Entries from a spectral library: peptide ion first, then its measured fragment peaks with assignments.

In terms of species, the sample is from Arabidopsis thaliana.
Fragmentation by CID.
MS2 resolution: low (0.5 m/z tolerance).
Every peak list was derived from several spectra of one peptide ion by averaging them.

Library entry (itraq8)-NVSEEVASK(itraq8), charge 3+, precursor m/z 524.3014
pk 481.71 100 "b6^2"; pk 609.37 35 "y3"; pk 863.48 30 "b5"; pk 591.41 16 "y3-H2O"
pk 432.35 15 "b5^2"; pk 633.79 13; pk 962.63 13 "b6"; pk 452.36 11
pk 419.35 10 "b1"; pk 864.46 8 "b5 isotope"; pk 610.52 7 "y3 isotope"; pk 676.22 7
pk 219.23 6; pk 466.54 6; pk 559.58 6; pk 305.32 5 "y3^2"
pk 506.44 5; pk 734.47 5 "b4"; pk 1033.57 5 "b7"; pk 608.35 4
pk 509.36 3; pk 440.69 2
ID confidence: 0.99

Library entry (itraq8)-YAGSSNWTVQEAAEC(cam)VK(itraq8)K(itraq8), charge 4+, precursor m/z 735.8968
pk 879.79 100; pk 707.54 93 "y7^2"; pk 835.97 91; pk 672.10 82 "y6^2"
pk 714.21 67; pk 764.61 62 "b11^2"; pk 907.73 56; pk 885.73 48 "y10^2"
pk 961.06 47; pk 636.64 43 "y5^2"; pk 908.40 42; pk 708.66 42
pk 451.36 39 "y1"; pk 800.09 39 "b12^2"; pk 725.92 39; pk 626.91 38 "b9-H2O^2"
pk 715.17 36; pk 949.61 36; pk 718.45 35; pk 826.91 33
pk 723.73 33; pk 765.91 32; pk 831.00 28; pk 827.57 28
pk 822.13 27; pk 772.01 27 "y8^2"; pk 715.99 27; pk 572.02 25 "y4^2"
pk 1070.53 25 "b7"; pk 836.67 25; pk 906.58 24; pk 984.69 24
pk 878.62 24; pk 699.51 23; pk 701.39 23; pk 442.51 22 "y2^2"
pk 627.76 21; pk 893.36 21; pk 605.81 21; pk 895.68 21
pk 709.77 21; pk 943.46 21; pk 719.94 20; pk 700.55 20
pk 1270.80 20 "b9"; pk 698.16 20; pk 876.63 19; pk 721.73 19
pk 678.40 19; pk 942.32 19; pk 676.16 19; pk 637.68 19
pk 418.32 18; pk 755.48 18 "b11-H2O^2"; pk 909.02 18; pk 778.09 18
pk 994.31 17; pk 1029.78 17; pk 772.85 17; pk 900.12 17 "b14^2"
pk 936.36 16 "y11^2"; pk 873.84 16; pk 930.28 16; pk 683.65 16
ID confidence: 0.99